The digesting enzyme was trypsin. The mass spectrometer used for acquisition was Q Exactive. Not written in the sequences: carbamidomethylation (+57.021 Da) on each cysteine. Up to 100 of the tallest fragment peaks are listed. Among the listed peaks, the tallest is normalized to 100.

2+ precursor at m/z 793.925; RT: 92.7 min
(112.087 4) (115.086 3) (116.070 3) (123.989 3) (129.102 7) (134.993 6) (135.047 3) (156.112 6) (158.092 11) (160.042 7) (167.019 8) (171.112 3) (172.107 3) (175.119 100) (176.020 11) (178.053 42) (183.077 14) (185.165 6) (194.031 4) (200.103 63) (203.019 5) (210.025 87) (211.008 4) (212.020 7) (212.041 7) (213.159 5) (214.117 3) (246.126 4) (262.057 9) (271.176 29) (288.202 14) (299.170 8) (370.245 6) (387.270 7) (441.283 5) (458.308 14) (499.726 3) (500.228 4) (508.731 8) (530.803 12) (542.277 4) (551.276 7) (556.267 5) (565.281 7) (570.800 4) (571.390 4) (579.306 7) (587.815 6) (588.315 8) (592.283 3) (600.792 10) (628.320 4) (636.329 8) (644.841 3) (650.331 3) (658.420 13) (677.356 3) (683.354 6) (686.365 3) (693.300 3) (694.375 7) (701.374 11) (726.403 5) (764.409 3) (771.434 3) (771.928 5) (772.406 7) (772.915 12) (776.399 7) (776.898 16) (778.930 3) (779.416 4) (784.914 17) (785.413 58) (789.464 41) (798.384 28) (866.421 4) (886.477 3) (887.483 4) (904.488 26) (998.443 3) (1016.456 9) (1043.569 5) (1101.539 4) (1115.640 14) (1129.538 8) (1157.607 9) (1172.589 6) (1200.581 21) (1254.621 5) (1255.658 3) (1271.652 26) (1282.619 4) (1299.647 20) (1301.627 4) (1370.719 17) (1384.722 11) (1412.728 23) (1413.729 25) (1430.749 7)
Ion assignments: 175.119 = y1 | 288.202 = y2 | 387.270 = y3 | 458.308 = y4 | 571.390 = y5 | 658.420 = y6 | 789.464 = y7 | 904.488 = y8 | 530.803 = y9++ | 587.815 = y10++ | 644.841 = y11++ | 694.375 = y12++ | 200.103 = b2 | 299.170 = b3 | 683.354 = b6 | 798.384 = b7 | 1016.456 = b9 | 508.731 = b9++ | 1129.538 = b10 | 1200.581 = b11 | 600.792 = b11++ | 1299.647 = b12 | 650.331 = b12++ | 1412.728 = b13 | 158.092 = y1-NH3 | 370.245 = y3-NH3 | 441.283 = y4-NH3 | 886.477 = y8-H2O | 1043.569 = y9-NH3 | 1157.607 = y10-NH3 | 579.306 = y10-NH3++ | 1271.652 = y11-NH3 | 636.329 = y11-NH3++ | 1370.719 = y12-NH3 | 183.077 = b2-NH3 | 998.443 = b9-H2O | 499.726 = b9-H2O++ | 556.267 = b10-H2O++ | 592.283 = b11-NH3++ | 1282.619 = b12-NH3 | 172.107 = a2 | 271.176 = a3 | 1101.539 = a10 | 1172.589 = a11 | 784.914 = p-H2O++ | 785.413 = p-NH3++ | 171.112 = AV internal | 185.165 = VL-CO internal | 213.159 = VL internal | 214.117 = VN internal | 112.087 = imm(R-NH3) | 588.315 = y10++ isotope | 1413.729 = b13 isotope
Likeliest peptide: AQVNNRDMSIAVLR [0.99]
PTMs: none
Molecular formula: C65H115N23O21S
Cleavages seen: 12 of 13